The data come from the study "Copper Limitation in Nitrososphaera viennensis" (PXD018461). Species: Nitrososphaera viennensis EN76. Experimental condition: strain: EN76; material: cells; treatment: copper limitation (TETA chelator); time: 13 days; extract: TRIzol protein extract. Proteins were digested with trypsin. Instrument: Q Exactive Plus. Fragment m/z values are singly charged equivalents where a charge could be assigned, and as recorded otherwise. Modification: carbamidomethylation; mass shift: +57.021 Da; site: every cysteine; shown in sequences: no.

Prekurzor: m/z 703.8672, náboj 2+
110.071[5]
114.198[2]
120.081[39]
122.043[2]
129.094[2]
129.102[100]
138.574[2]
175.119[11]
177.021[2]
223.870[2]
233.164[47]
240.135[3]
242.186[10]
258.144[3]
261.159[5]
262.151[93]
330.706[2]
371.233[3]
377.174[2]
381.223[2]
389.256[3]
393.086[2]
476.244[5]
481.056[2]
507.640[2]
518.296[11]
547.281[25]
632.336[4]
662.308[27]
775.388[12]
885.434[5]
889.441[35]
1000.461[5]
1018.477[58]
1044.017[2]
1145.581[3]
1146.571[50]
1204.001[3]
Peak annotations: {"120.081": "F immonium", "175.119": "y1+", "233.164": "a2+", "240.135": "internal KE-H2O", "242.186": "internal LK", "258.144": "internal KE", "261.159": "b2+", "262.151": "y2+", "377.174": "y3+", "389.256": "b3+", "476.244": "y4+", "518.296": "b4+", "547.281": "y5+", "632.336": "b5+", "662.308": "y6+", "775.388": "y7+", "889.441": "y8+", "1000.461": "y9-H2O+", "1018.477": "y9+", "1145.581": "b10+", "1146.571": "y10+"}
Proposed peptides:
#1 FLKENLDAVDSR - 99%
Mods: none
Calculated mass: 1405.7201 Da
Mass error: -0.2 ppm
Bonds covered: 10 of 11
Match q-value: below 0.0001
From protein: Uncharacterized protein (NVIE_001800, A0A060HFJ9)